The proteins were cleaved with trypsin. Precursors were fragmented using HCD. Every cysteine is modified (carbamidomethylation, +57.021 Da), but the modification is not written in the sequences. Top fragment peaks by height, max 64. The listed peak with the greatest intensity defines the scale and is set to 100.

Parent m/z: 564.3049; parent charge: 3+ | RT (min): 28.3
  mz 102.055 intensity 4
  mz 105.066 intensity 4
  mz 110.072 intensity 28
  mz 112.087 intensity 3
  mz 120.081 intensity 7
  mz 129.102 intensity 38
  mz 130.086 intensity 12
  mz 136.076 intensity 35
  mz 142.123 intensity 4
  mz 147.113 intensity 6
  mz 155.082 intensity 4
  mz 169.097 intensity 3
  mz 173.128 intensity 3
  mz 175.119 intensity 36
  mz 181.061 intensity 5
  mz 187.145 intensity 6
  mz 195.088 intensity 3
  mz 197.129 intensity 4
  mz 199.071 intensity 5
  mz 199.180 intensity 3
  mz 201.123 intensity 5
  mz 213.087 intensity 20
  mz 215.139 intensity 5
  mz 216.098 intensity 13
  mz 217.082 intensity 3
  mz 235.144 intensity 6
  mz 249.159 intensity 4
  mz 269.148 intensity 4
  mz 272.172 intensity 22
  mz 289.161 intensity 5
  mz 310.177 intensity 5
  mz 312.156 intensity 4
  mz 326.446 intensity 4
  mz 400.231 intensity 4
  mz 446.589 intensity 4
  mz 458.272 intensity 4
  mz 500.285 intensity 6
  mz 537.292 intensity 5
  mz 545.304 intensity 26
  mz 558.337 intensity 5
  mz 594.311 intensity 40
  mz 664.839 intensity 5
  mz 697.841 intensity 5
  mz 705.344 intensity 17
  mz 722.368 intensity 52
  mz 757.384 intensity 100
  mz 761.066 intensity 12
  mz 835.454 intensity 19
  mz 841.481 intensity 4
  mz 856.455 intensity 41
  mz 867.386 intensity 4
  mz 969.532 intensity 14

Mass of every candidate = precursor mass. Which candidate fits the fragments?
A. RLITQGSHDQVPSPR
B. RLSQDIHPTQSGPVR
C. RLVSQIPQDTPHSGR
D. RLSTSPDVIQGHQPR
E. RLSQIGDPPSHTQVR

The answer is RLSTSPDVIQGHQPR, option D. Count the b and y ions that match: 2 for A, 1 for B, 1 for C, 13 for D and 1 for E.

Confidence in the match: 99%
Peak labels: 175.119 is y1, 272.172 is y2, 400.231 is y3, 537.292 is y4, 269.148 is y4^2, 594.311 is y5, 722.368 is y6, 835.454 is y7, 458.272 is b4, 545.304 is b5, 757.384 is b7, 856.455 is b8, 969.532 is b9, 705.344 is y6-NH3, 173.128 is internal LS-CO, 195.088 is internal GH, 201.123 is internal LS, 213.087 is internal PD, 312.156 is internal PDV, 110.072 is immonium H, 112.087 is immonium R-NH3